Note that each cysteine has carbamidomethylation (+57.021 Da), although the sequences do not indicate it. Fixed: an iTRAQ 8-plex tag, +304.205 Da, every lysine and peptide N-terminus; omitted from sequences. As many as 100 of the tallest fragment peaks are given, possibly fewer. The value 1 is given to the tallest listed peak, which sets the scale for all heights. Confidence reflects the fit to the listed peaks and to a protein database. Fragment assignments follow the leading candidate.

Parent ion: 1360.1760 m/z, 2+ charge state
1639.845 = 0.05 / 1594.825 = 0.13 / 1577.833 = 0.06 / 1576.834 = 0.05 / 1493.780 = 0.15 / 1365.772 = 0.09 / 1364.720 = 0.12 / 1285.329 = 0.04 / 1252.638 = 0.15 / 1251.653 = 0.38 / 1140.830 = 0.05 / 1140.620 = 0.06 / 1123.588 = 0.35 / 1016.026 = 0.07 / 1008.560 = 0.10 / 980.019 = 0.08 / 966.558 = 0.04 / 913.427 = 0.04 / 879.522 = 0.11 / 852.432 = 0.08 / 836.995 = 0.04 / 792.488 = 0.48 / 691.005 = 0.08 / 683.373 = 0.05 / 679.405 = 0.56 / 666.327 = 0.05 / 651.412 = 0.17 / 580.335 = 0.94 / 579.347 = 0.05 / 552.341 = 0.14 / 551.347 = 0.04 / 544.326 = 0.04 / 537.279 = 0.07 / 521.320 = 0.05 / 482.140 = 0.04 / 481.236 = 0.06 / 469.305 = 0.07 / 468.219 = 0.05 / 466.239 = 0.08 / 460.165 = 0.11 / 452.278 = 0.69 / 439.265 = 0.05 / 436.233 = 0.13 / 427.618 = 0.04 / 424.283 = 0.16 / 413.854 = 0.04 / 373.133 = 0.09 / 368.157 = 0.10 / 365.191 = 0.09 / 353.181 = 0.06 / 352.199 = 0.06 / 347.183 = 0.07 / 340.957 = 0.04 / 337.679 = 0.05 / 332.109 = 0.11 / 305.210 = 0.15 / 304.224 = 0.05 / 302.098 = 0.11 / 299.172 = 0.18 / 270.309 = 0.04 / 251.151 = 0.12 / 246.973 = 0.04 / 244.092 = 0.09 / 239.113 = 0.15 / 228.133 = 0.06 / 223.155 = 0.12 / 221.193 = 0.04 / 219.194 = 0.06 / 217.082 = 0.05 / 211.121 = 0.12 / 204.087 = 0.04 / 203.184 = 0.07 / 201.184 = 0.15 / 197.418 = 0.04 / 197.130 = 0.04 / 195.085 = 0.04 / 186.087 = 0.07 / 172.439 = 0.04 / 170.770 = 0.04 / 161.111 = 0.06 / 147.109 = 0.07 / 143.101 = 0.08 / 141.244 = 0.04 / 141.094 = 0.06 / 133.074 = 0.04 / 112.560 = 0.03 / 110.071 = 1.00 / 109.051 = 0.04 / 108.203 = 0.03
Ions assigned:
| m/z | ion |
|---|---|
| 452.278 | b1 +F |
| 580.335 | b2 +Q |
| 679.405 | b3 +V |
| 792.488 | b4 +L |
| 879.522 | b5 +S |
| 1008.560 | b6 +E |
| 1123.588 | b7 +D |
| 1251.653 | b8 +Q |
| 1364.720 | b9 +I |
| 1493.780 | b10 +E |
| 1594.825 | b11 +T |
| 980.019 | b14^2 +HLN |
| 373.133 | y4-18 |
| 1576.834 | b11-18 |
| 424.283 | a1 |
| 552.341 | a2 |
| 651.412 | a3 |
| 186.087 | int(NA) |
| 217.082 | int(SE) |
| 223.155 | int(HL-28) |
| 228.133 | int(QV) |
| 239.113 | int(TH) |
| 244.092 | int(DQ) |
| 251.151 | int(HL) |
| 299.172 | int(LNA) |
| 302.098 | int(ADD) |
| 332.109 | int(SED) |
| 352.199 | int(THL) |
| 365.191 | int(HLN) |
| 368.157 | int(ETH) |
| 460.165 | int(SEDQ) |
| 466.239 | int(THLN) |
| 481.236 | int(IETH) |
| 110.071 | H immonium |
| 305.210 | whole tag |
| 1577.833 | b11-18 iso1 |
Match: FQVLSEDQIETHLNAIADDADA - secure
PTMs: only the fixed ones
Molecular formula: C110[13C]7H183N30[15N]O43
Bonds covered: 12 of 21
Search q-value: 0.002
From protein: Proteasome alpha 1 subunit (PHATRDRAFT_53939, B7FRJ8)
Species: Phaeodactylum tricornutum
Neutral mass: 2718.337 Da
Order not fixed by the main ion series: H12-N14, A15-A22

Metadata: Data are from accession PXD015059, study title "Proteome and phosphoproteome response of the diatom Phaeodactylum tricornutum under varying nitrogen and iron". Source species: Phaeodactylum tricornutum. Experimental condition: material: cells. Protease for the digest: trypsin. Tandem mass spectra were obtained on LTQ Orbitrap Velos.